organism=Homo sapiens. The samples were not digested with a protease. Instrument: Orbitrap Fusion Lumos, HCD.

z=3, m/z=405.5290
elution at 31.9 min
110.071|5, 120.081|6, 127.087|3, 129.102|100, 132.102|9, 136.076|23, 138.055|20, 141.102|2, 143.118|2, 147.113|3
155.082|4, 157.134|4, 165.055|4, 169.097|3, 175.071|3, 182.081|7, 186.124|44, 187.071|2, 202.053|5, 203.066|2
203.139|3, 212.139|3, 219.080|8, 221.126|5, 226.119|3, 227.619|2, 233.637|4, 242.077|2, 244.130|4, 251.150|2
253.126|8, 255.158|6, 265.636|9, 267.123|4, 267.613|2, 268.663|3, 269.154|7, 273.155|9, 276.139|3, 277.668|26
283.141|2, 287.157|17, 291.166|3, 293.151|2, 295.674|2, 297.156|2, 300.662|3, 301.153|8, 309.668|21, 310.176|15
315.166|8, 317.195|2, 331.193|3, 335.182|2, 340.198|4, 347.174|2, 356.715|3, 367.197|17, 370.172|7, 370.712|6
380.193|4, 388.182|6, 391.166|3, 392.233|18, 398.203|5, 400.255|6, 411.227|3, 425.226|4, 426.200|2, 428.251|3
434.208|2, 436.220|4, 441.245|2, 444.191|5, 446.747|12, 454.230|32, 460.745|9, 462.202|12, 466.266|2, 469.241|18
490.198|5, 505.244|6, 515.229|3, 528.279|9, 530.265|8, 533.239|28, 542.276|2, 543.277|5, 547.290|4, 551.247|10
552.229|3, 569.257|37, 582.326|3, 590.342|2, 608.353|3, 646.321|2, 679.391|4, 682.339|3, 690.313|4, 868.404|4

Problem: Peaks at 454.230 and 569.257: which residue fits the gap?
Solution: The gap amounts to 115.027; the matching residue is aspartate (D) at residue mass 115.027.

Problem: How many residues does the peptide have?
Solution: Peptide length = 11 residues.

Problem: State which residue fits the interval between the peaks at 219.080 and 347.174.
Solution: With a residue mass of 128.095, lysine (K) matches the gap of 128.094.

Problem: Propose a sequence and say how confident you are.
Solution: AM[Oxidation]KDALDSGKY
Conf.: 99%

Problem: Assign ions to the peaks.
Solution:
ion	m/z
immonium Y	136.076
b2-CH4SO	155.082
y1	182.081
b2	219.080
y4(2+)	227.619
b5(2+)	267.123
SGK internal	273.155
y2-NH3	293.151
y2	310.176
KDA internal	315.166
b3	347.174
y3	367.197
DSGK internal	388.182
M[Oxidation]KD internal	391.166
b4-CH4SO	398.203
KDAL internal	428.251
a4	434.208
y4-H2O	436.220
b4-H2O	444.191
y4	454.230
b4	462.202
b5-CH4SO	469.241
a5	505.244
b5-H2O	515.229
b5	533.239
y5-H2O	551.247
y5-NH3	552.229
y5	569.257
b6-CH4SO	582.326
b6	646.321
y6	682.339
y8	868.404

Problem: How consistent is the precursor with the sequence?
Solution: The m/z should be 405.5289 in theory, so the error is +0.2 ppm.